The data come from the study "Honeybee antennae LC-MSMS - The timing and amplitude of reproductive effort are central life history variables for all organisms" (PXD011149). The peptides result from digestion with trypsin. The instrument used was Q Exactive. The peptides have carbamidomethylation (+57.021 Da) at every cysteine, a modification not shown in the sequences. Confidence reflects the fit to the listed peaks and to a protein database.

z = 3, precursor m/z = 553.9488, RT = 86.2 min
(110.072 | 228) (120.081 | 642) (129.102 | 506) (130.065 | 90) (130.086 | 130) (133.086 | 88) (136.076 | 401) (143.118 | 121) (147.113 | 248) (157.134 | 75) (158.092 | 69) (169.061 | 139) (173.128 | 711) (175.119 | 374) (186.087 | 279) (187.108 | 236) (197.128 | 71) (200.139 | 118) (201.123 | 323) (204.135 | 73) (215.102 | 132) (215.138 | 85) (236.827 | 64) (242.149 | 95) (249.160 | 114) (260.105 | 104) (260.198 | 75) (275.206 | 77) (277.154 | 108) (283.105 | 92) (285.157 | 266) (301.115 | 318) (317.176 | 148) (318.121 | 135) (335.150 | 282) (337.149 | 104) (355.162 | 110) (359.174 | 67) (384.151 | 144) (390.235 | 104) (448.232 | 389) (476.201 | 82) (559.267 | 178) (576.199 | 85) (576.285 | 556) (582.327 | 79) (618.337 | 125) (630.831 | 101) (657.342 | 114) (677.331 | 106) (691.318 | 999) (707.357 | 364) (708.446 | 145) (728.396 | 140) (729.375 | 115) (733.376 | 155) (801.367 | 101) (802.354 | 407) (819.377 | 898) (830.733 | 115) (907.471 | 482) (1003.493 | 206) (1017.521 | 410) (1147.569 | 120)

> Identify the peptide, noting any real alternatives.
VANLMQALQDQLCR [secure, 99%]

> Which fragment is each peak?
175.119 is y1; 335.150 is y2; 448.232 is y3; 576.285 is y4; 691.318 is y5; 819.377 is y6; 1003.493 is y8; 285.157 is b3; 657.342 is b6; 158.092 is y1-17; 318.121 is y2-17; 559.267 is y4-17; 801.367 is y6-18; 802.354 is y6-17; 143.118 is a2; 359.174 is int. NLM

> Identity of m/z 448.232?
The peak at m/z 448.232 comes from y3, that is, the last 3 residues (LCR), charge 1+.